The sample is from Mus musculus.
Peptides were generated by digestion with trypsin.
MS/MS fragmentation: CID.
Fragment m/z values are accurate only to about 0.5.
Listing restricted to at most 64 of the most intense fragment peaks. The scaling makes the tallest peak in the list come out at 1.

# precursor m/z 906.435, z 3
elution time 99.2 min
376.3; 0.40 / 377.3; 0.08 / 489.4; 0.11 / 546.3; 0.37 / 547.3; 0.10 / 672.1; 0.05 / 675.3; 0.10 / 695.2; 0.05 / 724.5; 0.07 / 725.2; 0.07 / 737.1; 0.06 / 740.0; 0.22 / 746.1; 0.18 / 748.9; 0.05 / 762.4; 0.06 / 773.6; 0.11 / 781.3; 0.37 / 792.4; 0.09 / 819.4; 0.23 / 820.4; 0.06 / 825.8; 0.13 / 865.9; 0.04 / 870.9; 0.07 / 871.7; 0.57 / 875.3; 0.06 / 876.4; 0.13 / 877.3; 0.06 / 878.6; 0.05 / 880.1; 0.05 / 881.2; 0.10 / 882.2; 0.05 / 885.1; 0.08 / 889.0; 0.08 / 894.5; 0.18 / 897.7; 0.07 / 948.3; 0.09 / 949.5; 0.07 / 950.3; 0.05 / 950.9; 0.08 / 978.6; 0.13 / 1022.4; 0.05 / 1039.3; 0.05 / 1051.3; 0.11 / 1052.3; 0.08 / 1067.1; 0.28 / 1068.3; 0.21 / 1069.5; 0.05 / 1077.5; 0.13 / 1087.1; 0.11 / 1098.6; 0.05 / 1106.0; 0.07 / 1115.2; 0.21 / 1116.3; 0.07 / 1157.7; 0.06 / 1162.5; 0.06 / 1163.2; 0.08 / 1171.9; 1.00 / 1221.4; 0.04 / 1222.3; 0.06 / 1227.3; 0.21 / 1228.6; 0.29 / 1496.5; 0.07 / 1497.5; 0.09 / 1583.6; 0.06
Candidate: [+229.1629]-FTGC[+57.0215]WWC[+57.0215]PTASWEGSEGLK[+229.1629]
Reliability: 0.99
Monoisotopic mass: 2716.2820 Da
Intensity explained: 53%
Backbone bonds with an ion: 13 of 18
Organism: Mus musculus
Precursor neutral mass: 2716.283 Da
Ion assignments: {"376.3": "y1+", "489.4": "y2+", "546.3": "y3+", "547.3": "y3+ iso1", "675.3": "y4+", "695.2": "b4+", "740.0": "b10-H2O++", "746.1": "y12++", "748.9": "b10++", "762.4": "y5+", "792.4": "b11++", "819.4": "y6+", "820.4": "y6+ iso1", "825.8": "y13++", "876.4": "b12-H2O++", "881.2": "b5+", "882.2": "b5+ iso1", "948.3": "y7+", "949.5": "y7+ iso1", "978.6": "b14++", "1077.5": "b16-H2O++", "1106.0": "b17-H2O++", "1115.2": "b17++", "1171.9": "b18++", "1221.4": "y9+", "1227.3": "b7+", "1496.5": "b10+", "1583.6": "b11+"}